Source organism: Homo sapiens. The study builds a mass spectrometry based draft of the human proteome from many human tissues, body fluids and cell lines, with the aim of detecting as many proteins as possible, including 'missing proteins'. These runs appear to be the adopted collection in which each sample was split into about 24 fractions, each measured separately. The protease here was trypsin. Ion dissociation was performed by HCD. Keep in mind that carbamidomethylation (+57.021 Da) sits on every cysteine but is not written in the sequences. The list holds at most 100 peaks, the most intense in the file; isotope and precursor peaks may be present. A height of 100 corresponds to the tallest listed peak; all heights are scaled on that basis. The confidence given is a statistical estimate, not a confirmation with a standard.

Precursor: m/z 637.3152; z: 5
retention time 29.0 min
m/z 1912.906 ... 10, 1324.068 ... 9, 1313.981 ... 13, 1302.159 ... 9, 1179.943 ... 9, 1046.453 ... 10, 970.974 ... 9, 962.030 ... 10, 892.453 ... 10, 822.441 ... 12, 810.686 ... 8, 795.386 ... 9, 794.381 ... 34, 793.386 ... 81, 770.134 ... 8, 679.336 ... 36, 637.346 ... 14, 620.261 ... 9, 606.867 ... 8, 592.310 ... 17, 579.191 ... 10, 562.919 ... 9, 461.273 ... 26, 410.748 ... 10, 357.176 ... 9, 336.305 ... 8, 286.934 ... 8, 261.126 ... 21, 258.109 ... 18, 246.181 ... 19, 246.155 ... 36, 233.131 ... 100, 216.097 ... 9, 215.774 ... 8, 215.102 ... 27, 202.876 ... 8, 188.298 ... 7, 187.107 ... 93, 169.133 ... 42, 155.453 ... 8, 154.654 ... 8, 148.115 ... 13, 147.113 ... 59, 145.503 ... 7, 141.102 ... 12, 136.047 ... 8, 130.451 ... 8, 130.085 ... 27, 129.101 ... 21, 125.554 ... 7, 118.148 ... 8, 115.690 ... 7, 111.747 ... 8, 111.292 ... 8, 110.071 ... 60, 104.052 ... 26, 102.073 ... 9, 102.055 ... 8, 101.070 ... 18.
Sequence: M[Oxidation]IDERQQELTHQEHRVMLVNSMNTVK, probability 90%
Modifications: oxidation on M1; Molecular formula: C131H220N42O44S3; Theoretical neutral mass: 3181.5431 Da; Precursor mass error: -1.1 ppm; Source protein: Vinculin (VCL, P18206); Species: Homo sapiens; Observed mass: 3181.540 Da; Residues whose order the peaks leave open: M1-I2, D3-E8, L9-L18, N23-T24
Ion assignments: 101.070 = Imm-Q; 102.055 = Imm-E; 104.052 = Imm-M; 110.071 = Imm-H; 129.101 = y1-H2O; 130.085 = y1-NH3; 147.113 = y1; 148.115 = y1 isotope; 216.097 = NT internal; 233.131 = a2; 246.181 = y2; 258.109 = QE internal; 261.126 = b2; 461.273 = y4; 592.310 = y5; 679.336 = y6; 793.386 = y7; 892.453 = y8; 1046.453 = b8